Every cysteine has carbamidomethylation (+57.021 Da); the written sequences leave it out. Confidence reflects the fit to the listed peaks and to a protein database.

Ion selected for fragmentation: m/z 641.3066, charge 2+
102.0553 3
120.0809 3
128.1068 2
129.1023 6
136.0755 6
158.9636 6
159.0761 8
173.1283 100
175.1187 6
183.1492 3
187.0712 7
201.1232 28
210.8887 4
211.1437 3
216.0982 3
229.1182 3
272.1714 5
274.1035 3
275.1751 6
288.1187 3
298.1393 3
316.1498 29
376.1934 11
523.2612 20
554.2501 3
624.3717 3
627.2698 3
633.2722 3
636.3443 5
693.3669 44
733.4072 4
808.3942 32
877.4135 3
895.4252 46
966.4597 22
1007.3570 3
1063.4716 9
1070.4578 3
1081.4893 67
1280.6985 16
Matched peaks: 175.1187 is y1, 376.1934 is y3, 523.2612 is y4, 636.3443 is y5, 693.3669 is y6, 808.3942 is y7, 895.4252 is y8, 966.4597 is y9, 1081.4893 is y10, 201.1232 is b2, 316.1498 is b3, 877.4135 is y8-H2O, 1063.4716 is y10-H2O, 298.1393 is b3-H2O, 173.1283 is a2, 159.0761 is internal AS, 187.0712 is internal DA, 229.1182 is internal ID, 274.1035 is internal DAS, 120.0809 is imm F
Candidate: SIDASN(+0.98)GIFSNR
How sure: 99%
Not ruled out: none found
Mods: deamidation on N6
Molecular formula: C53H84N16O21
Precursor error: -0.8 ppm
Explained intensity: 84%
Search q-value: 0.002
Taxon: Candidatus Nitrosocaldus
Measured neutral mass: 1280.599 Da

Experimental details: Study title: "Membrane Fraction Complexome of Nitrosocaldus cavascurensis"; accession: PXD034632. organism=Candidatus Nitrosocaldus cavascurensis. Conditions of this sample: material: cell membrane fraction; medium: freshwater medium with 1 mM ammonium chloride and 1 mM pyruvate; setting: bioreactor batch culture at 68 °C, pH 7.0; extract: n-dodecyl-beta-D-maltoside solubilized membrane proteins, blue-native PAGE gel bands. Proteolysis was carried out with trypsin. Mass spectrometer: Q Exactive HF. These are deconvoluted peaks, so an ion of higher charge, the precursor included, can appear at its 1+ m/z.